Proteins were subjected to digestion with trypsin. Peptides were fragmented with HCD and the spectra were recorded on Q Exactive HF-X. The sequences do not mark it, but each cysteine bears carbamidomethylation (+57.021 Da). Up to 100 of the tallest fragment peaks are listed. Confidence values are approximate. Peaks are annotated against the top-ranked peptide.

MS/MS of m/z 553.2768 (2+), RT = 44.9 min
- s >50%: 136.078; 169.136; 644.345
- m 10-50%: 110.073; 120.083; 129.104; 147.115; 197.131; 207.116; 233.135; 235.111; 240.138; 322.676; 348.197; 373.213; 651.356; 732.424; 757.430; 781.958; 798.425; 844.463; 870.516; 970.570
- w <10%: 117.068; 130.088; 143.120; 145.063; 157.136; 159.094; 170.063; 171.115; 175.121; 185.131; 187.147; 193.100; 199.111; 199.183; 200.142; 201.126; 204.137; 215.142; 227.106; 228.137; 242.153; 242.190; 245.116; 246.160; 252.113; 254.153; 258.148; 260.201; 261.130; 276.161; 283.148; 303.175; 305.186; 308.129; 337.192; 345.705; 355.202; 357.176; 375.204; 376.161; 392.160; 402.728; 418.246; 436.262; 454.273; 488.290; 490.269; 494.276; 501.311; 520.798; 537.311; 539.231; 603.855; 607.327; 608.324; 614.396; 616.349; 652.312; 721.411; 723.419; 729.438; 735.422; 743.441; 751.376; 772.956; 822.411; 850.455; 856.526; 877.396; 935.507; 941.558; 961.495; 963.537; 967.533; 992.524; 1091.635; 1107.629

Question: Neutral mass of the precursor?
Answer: 1104.539 Da, which is the difference m/z − 1.00728 multiplied by 2.

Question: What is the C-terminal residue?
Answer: K, that is, lysine.

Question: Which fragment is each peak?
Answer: 147.115 is y1+; 260.201 is y2+; 537.311 is y4+; 651.356 is y5+; 798.425 is y6+; 961.495 is y7+; 145.063 is b2+; 308.129 is b3+; 129.104 is y1-H2O+; 130.088 is y1-NH3+; 242.190 is y2-H2O+; 117.068 is a2+; 120.083 is immonium F; 136.078 is immonium Y

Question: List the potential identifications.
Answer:
* SGYFNNYLK	99%
Looks chimeric with: YALLPESGVR (2+, m/z 552.81): 175.121 is y1+; 235.111 is b2+; 348.197 is b3+; 418.246 is y4+; 644.345 is y6+; 757.430 is y7+; 870.516 is y8+; 941.558 is y9+